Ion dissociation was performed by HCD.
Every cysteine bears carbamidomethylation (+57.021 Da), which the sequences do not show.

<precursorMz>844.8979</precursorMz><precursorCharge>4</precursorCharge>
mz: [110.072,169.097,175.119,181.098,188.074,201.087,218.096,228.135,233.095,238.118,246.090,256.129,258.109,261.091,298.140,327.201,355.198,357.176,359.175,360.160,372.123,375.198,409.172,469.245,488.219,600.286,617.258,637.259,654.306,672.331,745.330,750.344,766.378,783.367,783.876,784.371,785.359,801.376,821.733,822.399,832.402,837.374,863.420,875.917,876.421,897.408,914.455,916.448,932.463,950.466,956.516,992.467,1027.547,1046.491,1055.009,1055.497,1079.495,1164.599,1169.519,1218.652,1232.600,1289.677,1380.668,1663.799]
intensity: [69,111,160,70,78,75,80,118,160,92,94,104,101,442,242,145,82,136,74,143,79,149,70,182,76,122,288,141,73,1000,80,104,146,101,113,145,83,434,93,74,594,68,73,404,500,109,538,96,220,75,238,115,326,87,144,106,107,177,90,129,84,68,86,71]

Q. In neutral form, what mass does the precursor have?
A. In daltons, 3375.562, from (m/z − 1.00728) × 4.

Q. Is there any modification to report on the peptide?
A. No modifications to list.

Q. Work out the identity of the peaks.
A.
110.07	H immonium
169.10	int(PA)
175.12	y1
201.09	int(AE)
218.10	int(NM-CO)
228.14	int(VQ)
233.10	a2
238.12	int(PTG-H2O)
246.09	int(NM)
256.13	int(PTG)
258.11	int(QE)
261.09	b2
298.14	int(EPA)
355.20	int(PTGV)
357.18	int(EVQ)
359.18	int(NML)
360.16	b3
375.20	y3
469.25	int(PTGVN)
488.22	b4
600.29	int(PTGVNM)
617.26	b5
637.26	int(PGESEH)
672.33	y6
783.37	y7-H2O
783.88	y14++
784.37	y14++ M+1
785.36	b7
801.38	y7
821.73	y23+++
832.40	y15++
875.92	y16++
876.42	y16++ M+1
914.46	y8
932.46	y17++
1027.55	y9
1046.49	y19-NH3++
1055.01	y19++
1164.60	y10
1169.52	b11
1380.67	y12
1663.80	y15

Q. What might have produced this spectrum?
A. MEVQEPAEPTGVNMLSPGESEHLLEPAEAER
Confidence: almost certain, 99%

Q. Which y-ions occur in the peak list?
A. y1, y3, y6, y7, y8, y9, y10, y12, y14, y15, y16, y17, y19 and y23.